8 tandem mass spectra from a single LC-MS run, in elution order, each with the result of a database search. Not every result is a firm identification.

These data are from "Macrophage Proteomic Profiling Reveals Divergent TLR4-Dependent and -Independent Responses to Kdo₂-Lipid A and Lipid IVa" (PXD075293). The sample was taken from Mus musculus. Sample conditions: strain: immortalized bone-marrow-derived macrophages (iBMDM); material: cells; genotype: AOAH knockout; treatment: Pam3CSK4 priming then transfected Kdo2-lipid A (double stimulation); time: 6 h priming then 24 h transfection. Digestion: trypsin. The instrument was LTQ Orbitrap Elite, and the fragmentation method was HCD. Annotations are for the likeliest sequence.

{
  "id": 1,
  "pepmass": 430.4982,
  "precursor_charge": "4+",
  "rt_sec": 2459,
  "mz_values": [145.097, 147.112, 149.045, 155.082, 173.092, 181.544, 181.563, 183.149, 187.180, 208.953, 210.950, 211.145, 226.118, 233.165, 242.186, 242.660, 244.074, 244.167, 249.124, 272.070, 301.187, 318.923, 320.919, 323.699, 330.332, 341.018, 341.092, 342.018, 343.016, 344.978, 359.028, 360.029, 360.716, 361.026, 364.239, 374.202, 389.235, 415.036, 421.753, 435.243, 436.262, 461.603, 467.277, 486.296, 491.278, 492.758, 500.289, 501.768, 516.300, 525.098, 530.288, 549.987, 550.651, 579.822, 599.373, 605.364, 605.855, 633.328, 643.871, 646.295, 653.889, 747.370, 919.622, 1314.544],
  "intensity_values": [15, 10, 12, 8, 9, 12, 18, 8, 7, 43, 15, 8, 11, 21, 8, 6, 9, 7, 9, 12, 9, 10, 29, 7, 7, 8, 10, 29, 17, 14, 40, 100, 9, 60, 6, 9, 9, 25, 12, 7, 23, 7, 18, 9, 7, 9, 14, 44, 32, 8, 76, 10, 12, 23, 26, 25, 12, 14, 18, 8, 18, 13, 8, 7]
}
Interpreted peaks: 530.288 is y9²⁺, 516.300 is y13³⁺, 579.822 is y10²⁺, 467.277 is y12³⁺, 643.871 is y11²⁺, 145.097 is a2, 500.289 is b9²⁺, 549.987 is y14³⁺, 147.112 is y1, 173.092 is b2, 486.296 is y4, 360.716 is y6²⁺, 155.082 is b2-H2O, 244.167 is y2, 491.278 is b9-H2O²⁺
Candidates, best first:
* ATFIKVPQNPHGK[+57.0215]PK | low, 60%
* ATFIKVPQNPH[+57.0215]GKPK | very low, 10%
* none of these | very low, 30%

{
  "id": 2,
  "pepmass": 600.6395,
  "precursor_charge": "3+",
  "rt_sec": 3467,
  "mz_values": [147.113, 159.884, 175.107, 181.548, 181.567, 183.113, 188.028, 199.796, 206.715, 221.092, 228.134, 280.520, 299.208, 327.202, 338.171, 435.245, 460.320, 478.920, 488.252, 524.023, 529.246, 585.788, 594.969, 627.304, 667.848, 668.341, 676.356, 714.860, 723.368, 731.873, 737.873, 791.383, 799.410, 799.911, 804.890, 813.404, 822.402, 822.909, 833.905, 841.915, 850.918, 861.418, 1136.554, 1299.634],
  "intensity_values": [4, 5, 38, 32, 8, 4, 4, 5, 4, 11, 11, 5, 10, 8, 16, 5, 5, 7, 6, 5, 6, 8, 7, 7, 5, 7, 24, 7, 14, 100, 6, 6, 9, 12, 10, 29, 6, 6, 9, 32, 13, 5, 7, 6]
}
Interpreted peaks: 731.873 is b15²⁺, 175.107 is y2, 841.915 is b17²⁺, 813.404 is b16²⁺, 338.171 is y3, 850.918 is y17²⁺, 228.134 is b3, 221.092 is internal-YG, 804.890 is b16-NH3²⁺, 299.208 is a4, 327.202 is b4, 627.304 is b7, 822.909 is y16²⁺ isotope, 822.402 is y16²⁺, 667.848 is b14²⁺
Candidates, best first:
* VGAVNADKHQSLGGQYGV | high, 99%
Organism: Mus musculus | Order not shown by the fragments: N5-D7, K8-G14

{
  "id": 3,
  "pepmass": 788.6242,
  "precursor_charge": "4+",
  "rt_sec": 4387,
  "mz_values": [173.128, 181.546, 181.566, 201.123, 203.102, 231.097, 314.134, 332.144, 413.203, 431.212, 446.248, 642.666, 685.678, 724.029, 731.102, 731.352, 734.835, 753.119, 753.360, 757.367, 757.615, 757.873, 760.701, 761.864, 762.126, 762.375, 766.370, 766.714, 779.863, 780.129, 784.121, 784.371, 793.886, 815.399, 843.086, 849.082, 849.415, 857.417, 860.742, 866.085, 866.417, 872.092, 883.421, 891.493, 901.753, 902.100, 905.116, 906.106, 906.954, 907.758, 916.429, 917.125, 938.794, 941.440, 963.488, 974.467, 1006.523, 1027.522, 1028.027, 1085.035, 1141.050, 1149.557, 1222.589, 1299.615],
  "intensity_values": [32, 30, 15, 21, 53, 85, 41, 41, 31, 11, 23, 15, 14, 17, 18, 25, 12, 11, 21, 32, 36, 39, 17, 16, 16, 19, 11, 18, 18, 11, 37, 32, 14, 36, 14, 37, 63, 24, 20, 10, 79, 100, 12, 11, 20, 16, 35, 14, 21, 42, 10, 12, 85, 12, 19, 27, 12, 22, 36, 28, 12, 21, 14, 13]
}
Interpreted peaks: -
Candidates, best first: no confident match

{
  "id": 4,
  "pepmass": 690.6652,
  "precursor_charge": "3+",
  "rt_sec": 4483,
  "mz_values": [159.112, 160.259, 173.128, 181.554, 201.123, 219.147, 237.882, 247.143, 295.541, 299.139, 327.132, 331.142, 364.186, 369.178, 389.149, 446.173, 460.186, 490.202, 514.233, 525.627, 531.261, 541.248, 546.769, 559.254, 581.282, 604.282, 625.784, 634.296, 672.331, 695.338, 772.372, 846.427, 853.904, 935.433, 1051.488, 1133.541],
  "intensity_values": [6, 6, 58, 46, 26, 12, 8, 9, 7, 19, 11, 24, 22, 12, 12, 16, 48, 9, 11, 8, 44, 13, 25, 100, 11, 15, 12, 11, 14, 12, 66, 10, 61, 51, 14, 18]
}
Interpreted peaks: 772.372 is y12²⁺, 853.904 is y13²⁺, 173.128 is a2, 935.433 is y14²⁺, 201.123 is b2, 364.186 is b3, 625.784 is y10-NH3²⁺, 634.296 is y10²⁺
Candidates, best first:
* SLYYYIQQDTK[+57.0215]GDYQK | very low, 20%
* SLYYYIQQDTKGD[+57.0215]YQK | very low, 10%
* SLYYYIQQD[+57.0215]TKGDYQK | very low, 5%
* none of these | medium, 65%

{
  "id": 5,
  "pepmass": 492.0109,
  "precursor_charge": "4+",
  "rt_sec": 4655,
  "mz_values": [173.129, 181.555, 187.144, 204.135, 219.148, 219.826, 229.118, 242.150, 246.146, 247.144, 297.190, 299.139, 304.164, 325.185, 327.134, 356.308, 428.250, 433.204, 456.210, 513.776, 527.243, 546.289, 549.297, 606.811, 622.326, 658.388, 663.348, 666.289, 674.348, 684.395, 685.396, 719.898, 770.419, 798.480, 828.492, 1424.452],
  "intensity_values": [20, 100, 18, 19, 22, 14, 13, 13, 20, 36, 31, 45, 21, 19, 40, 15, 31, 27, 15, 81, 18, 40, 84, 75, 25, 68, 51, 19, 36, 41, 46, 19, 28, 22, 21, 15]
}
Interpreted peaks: 549.297 is y9²⁺, 513.776 is y8²⁺, 606.811 is y10²⁺, 663.348 is y11²⁺, 299.139 is a2, 327.134 is b2, 770.419 is y13²⁺, 622.326 is b5-H2O, 204.135 is y3²⁺, 719.898 is y12²⁺, 527.243 is b4, 229.118 is internal-ID
Candidates, best first:
* YYVTIIDAPGH[+57.0215]RDFIK | very low, 30%
* YYVTIIDAPGHRDFIK[+57.0215] | very low, 25%
* YYVTIIDAPGHRD[+57.0215]FIK | very low, 15%
* none of these | very low, 30%

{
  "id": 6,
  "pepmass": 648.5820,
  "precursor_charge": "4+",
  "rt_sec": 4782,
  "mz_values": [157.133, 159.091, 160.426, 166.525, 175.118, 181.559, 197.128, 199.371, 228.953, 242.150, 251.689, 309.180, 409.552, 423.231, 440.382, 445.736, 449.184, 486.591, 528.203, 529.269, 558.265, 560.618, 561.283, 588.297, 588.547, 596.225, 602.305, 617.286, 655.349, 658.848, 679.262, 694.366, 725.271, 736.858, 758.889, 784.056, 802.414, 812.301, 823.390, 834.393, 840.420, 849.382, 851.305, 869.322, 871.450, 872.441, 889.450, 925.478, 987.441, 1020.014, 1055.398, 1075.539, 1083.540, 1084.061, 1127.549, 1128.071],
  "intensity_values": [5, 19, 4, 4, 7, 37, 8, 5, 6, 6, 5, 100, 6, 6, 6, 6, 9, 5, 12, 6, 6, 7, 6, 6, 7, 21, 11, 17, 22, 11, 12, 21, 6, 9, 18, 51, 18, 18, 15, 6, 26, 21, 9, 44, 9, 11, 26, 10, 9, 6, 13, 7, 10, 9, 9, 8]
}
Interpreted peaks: 784.056 is y21³⁺, 840.420 is y13²⁺, 694.366 is y11²⁺, 758.889 is y12²⁺, 602.305 is y9²⁺, 658.848 is y10²⁺, 1083.540 is y19²⁺, 925.478 is y15²⁺, 175.118 is y1, 588.547 is y21⁴⁺ isotope, 560.618 is y13³⁺, 1075.539 is b12, 588.297 is y21⁴⁺, 529.269 is y8-NH3²⁺, 242.150 is b3
Candidates, best first:
* AAVPSGASTGIYEALELRDNDK[+57.0215]TR | very low, 15%
* AAVPSGASTGIYEALE[+57.0215]LRDNDKTR | very low, 10%
* AAVPSGASTGIYEALELRDND[+57.0215]KTR | very low, 5%
* AAVPSGASTGIYEALELRD[+57.0215]NDKTR | very low, 5%
* none of these | medium, 65%

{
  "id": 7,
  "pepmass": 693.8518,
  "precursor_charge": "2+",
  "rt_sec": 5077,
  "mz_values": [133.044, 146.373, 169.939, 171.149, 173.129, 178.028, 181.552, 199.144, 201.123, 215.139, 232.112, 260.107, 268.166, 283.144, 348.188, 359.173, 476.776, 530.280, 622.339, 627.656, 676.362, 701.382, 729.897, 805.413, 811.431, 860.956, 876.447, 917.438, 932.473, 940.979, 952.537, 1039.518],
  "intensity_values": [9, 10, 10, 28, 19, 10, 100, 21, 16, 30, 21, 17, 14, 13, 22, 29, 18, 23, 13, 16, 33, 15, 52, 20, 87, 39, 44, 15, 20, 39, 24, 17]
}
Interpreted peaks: 876.447 is y8, 676.362 is y6, 348.188 is b3, 805.413 is y7, 173.129 is a2, 1039.518 is y9, 201.123 is b2
Candidates, best first:
* SLFYAEATPM[+15.9949]LK | fairly high, 85%
* none of these | very low, 15%
Order not shown by the fragments: S1-L2, A7-K12

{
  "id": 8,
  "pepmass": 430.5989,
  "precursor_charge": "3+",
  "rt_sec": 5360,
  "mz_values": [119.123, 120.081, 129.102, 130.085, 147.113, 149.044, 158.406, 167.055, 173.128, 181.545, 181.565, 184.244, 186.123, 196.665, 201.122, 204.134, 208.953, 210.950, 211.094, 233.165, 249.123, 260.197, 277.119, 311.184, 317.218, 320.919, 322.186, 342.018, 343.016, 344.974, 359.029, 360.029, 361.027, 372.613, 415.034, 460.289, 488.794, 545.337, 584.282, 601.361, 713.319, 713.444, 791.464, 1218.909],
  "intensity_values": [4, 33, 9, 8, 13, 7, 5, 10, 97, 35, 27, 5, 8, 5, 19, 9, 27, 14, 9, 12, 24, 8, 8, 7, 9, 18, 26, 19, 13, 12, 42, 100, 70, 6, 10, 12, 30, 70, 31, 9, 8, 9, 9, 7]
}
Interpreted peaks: 173.128 is a2, 545.337 is y9²⁺, 120.081 is immonium F, 488.794 is y8²⁺, 201.122 is b2, 147.113 is y1, 460.289 is y7²⁺, 129.102 is y1-H2O, 791.464 is y6, 204.134 is y3²⁺, 260.197 is y2, 130.085 is y1-NH3
Candidates, best first:
* SLLGKD[+57.0215]VLFLK | low, 60%
* SLLGK[+57.0215]DVLFLK | very low, 5%
* none of these | very low, 35%